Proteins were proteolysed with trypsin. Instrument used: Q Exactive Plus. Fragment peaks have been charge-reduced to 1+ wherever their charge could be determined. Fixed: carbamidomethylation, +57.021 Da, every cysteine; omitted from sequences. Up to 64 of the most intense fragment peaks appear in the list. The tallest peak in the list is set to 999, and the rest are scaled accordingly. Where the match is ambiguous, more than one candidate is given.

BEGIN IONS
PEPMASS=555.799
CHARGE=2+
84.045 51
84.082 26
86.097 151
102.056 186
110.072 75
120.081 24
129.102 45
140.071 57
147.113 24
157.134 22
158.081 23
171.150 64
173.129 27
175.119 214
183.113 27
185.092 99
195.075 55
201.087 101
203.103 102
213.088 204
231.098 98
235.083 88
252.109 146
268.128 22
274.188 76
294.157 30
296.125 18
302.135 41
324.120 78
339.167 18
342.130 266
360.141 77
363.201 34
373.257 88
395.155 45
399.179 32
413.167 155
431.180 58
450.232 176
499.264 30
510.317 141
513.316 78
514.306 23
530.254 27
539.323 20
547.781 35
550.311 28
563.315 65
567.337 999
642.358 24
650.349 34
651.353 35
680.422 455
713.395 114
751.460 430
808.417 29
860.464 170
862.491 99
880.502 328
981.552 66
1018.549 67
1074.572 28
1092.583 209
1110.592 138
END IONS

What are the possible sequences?
ETEAIGHVVR
Reliability: 0.99
Competing matches: n/a

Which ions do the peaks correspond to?
175.119: y1, 274.188: y2, 373.257: y3, 510.317: y4, 567.337: y5, 680.422: y6, 751.460: y7, 880.502: y8, 981.552: y9, 231.098: b2, 360.141: b3, 431.180: b4, 550.311: y5-NH3, 862.491: y8-H2O, 213.088: b2-H2O, 342.130: b3-H2O, 413.167: b4-H2O, 102.056: a1, 203.103: a2, 1110.592: precursor, 201.087: EA internal, 294.157: GHV internal, 302.135: TEA internal, 84.045: imm. E-H2O, 86.097: imm. L/I, 110.072: imm. H

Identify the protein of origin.
Ribosome-binding ATPase YchF (ychF, A0A0P8L6A6), residues 96 to 105; the same sequence is also encoded elsewhere (other genes: 1).

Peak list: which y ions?
y1, y2, y3, y4, y5, y6, y7, y8 and y9.

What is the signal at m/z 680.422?
m/z 680.422 is assigned as y6, that is, the last 6 residues (IGHVVR), charge 1+.